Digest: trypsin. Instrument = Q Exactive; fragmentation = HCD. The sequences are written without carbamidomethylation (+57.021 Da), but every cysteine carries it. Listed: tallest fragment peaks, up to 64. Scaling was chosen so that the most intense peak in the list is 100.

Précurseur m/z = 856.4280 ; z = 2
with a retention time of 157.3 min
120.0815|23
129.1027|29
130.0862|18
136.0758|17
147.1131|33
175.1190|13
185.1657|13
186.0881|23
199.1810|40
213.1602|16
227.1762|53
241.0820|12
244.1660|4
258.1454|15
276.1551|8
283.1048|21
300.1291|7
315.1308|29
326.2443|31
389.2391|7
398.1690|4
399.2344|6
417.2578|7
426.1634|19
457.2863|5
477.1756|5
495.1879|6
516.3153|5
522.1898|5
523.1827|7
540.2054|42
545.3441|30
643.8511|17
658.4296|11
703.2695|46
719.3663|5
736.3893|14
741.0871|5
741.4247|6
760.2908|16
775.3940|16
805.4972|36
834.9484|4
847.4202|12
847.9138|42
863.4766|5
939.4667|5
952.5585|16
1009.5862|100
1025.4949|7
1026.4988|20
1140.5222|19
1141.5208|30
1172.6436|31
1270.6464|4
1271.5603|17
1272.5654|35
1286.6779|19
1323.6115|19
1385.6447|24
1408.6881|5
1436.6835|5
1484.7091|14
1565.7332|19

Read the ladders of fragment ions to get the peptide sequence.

The precursor at m/z 856.4280, charge 2+, has a neutral mass of 1710.841 Da.

With water plus a proton (19.018) as the starting point, the y ladder from the C-terminus reads:
y1 147.1131: +128.0953 = K
y2 276.1551: +129.0420 = E
y3 389.2391: +113.0840 = L/I
y4 545.3441: +156.1050 = R
y5 658.4296: +113.0855 = L/I
y6 805.4972: +147.0676 = F
y7 952.5585: +147.0613 = F
y8 1009.5862: +57.0277 = G
y9 1172.6436: +163.0574 = Y
y10 1286.6779: +114.0343 = N
Interval from the last y ion to the full peptide (MH+): 425.17 = a gap, left open

b series from the N-terminal end, starting value H+ (1.007):
b 241.0820: +240.0747 = a gap, left open
b 426.1634: +185.0814 = maybe A + N, or G + Q; order not shown
b 540.2054: +114.0420 = N
b 703.2695: +163.0641 = Y
b 760.2908: +57.0213 = G
b 1323.6115: +563.3207 = a gap, left open
b 1436.6835: +113.0720 = L/I
b 1565.7332: +129.0497 = E
Between the last b ion and the whole peptide (MH+ - H2O): 128.10 = K

Putting the steps together: (240.0747 Da)(185.0814 Da)NYGFFLRLEK. This is not a full sequence. Mass does not tell L from I, so L stands for either.

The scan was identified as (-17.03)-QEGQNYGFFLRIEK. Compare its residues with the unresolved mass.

240.0747 Da is (-17.03)-QE, whose residues add up to 240.075.
185.0814 Da is GQ, whose residues add up to 185.080.
Whole peptide: calculated 1710.837 Da, measured 1710.841.

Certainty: confident, 99%
Peaks accounted for: y8 1009.5862, b6 703.2695, b5 540.2054, precursor-NH3 2+ 847.9138, y6 805.4972, y1 147.1131, y9 1172.6436, y4 545.3441, y1-H2O 129.1027, internal EGQ 315.1308, internal GQ 186.0881, immonium F 120.0815, y10 1286.6779, b11 1323.6115, b4 426.1634, b13 1565.7332, y1-NH3 130.0862, immonium Y 136.0758, y10 2+ 643.8511, b7 760.2908, y7 952.5585, y2-H2O 258.1454, y12 2+ 736.3893, precursor-H2O 2+ 847.4202, b2 241.0820, y5 658.4296, y2 276.1551, b5-NH3 523.1827, y3 389.2391, internal GQN 300.1291, internal RIE 399.2344, b12 1436.6835, b5-H2O 522.1898, a4 398.1690
Probable co-eluting peptide: IIVIMDSYGSDLVER [z=2] - y1 175.1190, b2 227.1762, b3 326.2443, y4 516.3153, y7 775.3940, y9 1025.4949, y10 1140.5222, y11 1271.5603